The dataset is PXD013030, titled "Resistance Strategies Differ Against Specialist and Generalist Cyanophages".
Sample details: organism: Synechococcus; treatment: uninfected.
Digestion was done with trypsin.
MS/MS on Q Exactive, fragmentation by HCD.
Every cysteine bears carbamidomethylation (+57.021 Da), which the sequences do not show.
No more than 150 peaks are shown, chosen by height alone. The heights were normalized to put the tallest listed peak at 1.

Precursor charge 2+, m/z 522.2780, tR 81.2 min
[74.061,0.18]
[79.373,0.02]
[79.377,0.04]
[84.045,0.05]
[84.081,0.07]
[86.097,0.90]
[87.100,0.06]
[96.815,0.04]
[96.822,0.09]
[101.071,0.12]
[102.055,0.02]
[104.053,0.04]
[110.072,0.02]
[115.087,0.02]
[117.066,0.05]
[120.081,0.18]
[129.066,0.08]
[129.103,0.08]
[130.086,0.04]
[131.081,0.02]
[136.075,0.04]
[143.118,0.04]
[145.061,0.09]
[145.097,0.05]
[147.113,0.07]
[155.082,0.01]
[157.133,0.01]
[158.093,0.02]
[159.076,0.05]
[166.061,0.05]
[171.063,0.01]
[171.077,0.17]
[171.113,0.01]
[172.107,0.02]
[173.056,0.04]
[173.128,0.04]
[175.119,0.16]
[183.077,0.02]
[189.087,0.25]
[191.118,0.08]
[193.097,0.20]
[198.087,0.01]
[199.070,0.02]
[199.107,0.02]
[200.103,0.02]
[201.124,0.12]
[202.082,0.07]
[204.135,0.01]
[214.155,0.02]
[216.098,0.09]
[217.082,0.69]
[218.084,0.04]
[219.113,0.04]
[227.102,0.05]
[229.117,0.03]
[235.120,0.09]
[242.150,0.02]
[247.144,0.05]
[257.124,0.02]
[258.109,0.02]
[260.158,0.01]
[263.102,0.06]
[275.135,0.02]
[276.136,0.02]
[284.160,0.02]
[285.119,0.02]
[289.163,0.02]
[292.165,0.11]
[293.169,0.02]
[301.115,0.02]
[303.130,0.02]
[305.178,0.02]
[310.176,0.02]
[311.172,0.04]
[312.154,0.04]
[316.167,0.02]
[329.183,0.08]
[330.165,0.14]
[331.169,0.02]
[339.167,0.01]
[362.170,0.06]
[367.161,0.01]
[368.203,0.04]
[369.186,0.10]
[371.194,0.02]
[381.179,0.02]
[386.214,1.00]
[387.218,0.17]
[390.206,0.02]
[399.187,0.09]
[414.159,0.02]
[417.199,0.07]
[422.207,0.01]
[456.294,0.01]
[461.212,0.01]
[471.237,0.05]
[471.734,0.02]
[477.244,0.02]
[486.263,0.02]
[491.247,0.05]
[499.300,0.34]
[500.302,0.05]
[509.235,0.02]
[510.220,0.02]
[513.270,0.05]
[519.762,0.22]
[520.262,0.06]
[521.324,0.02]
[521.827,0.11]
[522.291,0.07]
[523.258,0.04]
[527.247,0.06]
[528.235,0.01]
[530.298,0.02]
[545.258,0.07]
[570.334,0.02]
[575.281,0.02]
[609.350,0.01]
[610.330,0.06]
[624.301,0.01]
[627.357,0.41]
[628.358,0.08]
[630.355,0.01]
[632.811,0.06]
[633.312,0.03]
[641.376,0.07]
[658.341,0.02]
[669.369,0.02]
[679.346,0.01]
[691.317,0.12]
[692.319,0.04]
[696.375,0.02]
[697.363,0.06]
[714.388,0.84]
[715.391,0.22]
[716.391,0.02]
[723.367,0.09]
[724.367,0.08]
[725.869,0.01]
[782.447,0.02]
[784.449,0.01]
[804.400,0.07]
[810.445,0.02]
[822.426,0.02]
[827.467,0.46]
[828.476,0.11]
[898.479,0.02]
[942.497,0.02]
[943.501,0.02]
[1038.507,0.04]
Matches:
* TDLSQIPNR - high
Mods: none
Chemical formula: C43H74N14O16
Monoisotopic mass: 1042.5407 Da
Share of listed intensity explained: 64%
Cleavages seen: 8 of 8
Order not shown by the fragments: none
Assigned peaks: 386.214 is y3 | 86.097 is immonium L/I | 714.388 is y6 | 217.082 is b2 | 827.467 is y7 | 627.357 is y5 | 499.300 is y4 | 189.087 is a2 | 715.391 is y6 isotope | 74.061 is a1 | 387.218 is y3 isotope | 175.119 is y1 | 330.165 is b3 | 201.124 is int. LS | 101.071 is immonium Q | 828.476 is y7 isotope | 369.186 is y3-NH3 | 216.098 is int. SQ | 399.187 is b4-H2O | 329.183 is int. LSQ | 628.358 is y5 isotope | 545.258 is b5 | 417.199 is b4 | 87.100 is immonium L/I isotope | 697.363 is y6-NH3 | 527.247 is b5-H2O | 610.330 is y5-NH3 | 500.302 is y4 isotope | 513.270 is p-H2O^2 | 84.045 is immonium Q-NH3 | 311.172 is int. LSQ-H2O | 312.154 is b3-H2O | 368.203 is y3-H2O | 173.128 is int. LS-CO | 218.084 is b2 isotope | 229.117 is int. DL | 942.497 is y8 | 696.375 is y6-H2O | 810.445 is y7-NH3 | 716.391 is y6 2nd isotope | 289.163 is y2 | 331.169 is b3 isotope | 242.150 is int. QI | 214.155 is int. QI-CO | 943.501 is y8 isotope | 199.070 is b2-H2O | 658.341 is b6 | 158.093 is y1-NH3 | 528.235 is b5-NH3 | 198.087 is int. SQ-H2O
Likely interfering peptide: SGGTPEPHLGMEQAR/3 at m/z 522.92, with 145.061 is b2 | 202.082 is b3 | 303.130 is b4 | 691.317 is y6 | 804.400 is y7 | 1038.507 is y9